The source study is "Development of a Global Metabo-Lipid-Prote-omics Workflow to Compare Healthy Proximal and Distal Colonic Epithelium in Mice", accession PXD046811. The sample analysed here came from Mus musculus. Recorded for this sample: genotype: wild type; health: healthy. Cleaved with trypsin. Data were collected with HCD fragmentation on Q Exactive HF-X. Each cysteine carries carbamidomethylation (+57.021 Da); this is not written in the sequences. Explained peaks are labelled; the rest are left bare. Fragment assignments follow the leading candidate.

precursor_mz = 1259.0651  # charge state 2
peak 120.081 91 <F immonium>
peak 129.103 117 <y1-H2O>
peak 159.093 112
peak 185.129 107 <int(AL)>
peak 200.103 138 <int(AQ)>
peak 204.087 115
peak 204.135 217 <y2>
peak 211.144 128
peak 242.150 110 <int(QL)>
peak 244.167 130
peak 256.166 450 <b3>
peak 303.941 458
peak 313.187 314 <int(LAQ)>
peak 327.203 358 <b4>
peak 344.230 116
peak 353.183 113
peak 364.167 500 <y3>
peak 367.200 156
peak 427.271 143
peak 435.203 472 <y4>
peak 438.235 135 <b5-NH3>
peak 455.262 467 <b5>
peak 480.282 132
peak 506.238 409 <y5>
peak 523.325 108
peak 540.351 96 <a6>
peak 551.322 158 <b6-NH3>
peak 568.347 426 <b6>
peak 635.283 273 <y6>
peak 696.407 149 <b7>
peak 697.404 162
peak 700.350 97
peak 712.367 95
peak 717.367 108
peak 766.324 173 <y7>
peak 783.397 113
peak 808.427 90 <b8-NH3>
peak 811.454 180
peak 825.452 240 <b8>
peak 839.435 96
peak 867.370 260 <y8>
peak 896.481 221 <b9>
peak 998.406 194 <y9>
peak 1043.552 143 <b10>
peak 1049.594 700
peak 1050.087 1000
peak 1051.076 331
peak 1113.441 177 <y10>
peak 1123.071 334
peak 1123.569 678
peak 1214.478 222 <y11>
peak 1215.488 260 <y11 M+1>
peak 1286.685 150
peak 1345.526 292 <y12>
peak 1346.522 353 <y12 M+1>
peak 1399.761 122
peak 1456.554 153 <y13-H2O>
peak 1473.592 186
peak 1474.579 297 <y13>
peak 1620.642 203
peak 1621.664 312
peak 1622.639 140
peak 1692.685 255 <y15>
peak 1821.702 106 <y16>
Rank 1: AALAQLQEAFQ[+0.9840]MTDMTMEAACGK (more likely than not) / AALAQLQEAFQMTDMTMEAACGK selected as M+1 (less likely)